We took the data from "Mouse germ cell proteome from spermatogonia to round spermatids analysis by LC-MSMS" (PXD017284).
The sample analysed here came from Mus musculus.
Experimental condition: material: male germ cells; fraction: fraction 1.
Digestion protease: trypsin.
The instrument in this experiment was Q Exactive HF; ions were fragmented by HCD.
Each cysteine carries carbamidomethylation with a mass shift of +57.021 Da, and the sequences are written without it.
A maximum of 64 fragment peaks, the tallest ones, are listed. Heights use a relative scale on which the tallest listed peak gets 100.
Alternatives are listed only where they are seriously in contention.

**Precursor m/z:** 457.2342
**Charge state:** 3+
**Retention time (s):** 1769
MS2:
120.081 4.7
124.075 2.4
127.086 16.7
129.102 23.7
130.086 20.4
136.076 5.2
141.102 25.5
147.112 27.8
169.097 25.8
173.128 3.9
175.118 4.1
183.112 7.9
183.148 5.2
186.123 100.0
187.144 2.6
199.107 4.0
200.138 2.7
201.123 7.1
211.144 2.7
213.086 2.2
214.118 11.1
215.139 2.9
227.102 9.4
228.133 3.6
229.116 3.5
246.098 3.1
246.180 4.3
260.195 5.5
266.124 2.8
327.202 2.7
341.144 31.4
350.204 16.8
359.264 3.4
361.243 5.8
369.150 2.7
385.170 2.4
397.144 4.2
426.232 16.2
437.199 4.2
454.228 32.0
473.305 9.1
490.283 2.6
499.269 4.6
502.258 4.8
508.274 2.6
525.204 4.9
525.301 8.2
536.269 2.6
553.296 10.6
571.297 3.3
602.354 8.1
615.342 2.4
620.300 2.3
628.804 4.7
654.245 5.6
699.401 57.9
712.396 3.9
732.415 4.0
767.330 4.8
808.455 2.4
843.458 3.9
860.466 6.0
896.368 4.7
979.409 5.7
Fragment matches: [(147.112, "y1"), (260.195, "y2"), (361.243, "y3"), (490.283, "y4"), (732.415, "y6"), (860.466, "y7"), (499.269, "y8++"), (571.297, "y10++"), (628.804, "y11++"), (229.116, "b2"), (767.330, "b7"), (129.102, "y1-H2O"), (130.086, "y1-NH3"), (620.300, "y11-NH3++"), (201.123, "a2")]
Top hit: LDGSHQELETLK (prob. 99%)
PTMs: none; Monoisotopic mass: 1368.6885 Da; Explained intensity: 20%; Protein's organism: Mus musculus; Measured neutral mass: 1368.681 Da; Stretches of unproven order: G3-S4